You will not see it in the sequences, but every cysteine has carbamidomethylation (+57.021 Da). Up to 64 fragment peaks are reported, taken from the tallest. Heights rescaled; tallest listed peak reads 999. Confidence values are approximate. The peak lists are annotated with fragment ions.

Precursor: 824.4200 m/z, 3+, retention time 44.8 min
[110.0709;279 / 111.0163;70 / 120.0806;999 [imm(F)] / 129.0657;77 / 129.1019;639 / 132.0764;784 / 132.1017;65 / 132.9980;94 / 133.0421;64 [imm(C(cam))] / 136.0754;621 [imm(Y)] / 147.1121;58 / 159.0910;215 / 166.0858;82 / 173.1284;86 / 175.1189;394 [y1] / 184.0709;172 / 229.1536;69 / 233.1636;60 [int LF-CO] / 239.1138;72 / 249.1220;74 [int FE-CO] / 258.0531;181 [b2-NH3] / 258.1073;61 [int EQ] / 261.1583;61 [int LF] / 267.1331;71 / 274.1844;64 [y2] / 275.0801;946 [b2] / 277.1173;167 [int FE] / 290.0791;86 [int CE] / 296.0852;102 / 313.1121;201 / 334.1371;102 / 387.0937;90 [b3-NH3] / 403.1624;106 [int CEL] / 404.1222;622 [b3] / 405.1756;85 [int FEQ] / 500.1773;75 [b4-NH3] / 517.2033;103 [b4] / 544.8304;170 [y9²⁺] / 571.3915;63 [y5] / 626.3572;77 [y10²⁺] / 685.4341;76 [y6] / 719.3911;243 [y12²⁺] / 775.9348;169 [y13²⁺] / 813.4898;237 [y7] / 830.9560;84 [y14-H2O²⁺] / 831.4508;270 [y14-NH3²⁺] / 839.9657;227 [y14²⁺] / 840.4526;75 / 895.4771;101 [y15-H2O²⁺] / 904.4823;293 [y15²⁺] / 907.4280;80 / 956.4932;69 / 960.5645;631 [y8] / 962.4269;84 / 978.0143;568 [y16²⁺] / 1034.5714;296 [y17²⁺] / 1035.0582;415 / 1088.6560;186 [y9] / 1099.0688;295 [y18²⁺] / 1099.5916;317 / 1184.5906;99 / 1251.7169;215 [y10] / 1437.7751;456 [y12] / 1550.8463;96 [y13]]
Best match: NCELFEQLGEYKFQNALLVR
Chance of being right: 0.99
Modifications: only the fixed ones; Chemical formula: C111H171N29O33S; Error: +2.7 ppm; Matched intensity: 69%

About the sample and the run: Sampled organism(s): Homo sapiens. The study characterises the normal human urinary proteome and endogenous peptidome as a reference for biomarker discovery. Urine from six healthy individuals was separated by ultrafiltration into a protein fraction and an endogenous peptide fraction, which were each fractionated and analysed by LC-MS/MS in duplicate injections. Sample details: material: urine; clinical group: healthy; extract: protein fraction (ultrafiltration retentate, digested); fraction: fraction 7-9; method: LC-MS/MS, Q Exactive. For these spectra the fragmentation method was HCD.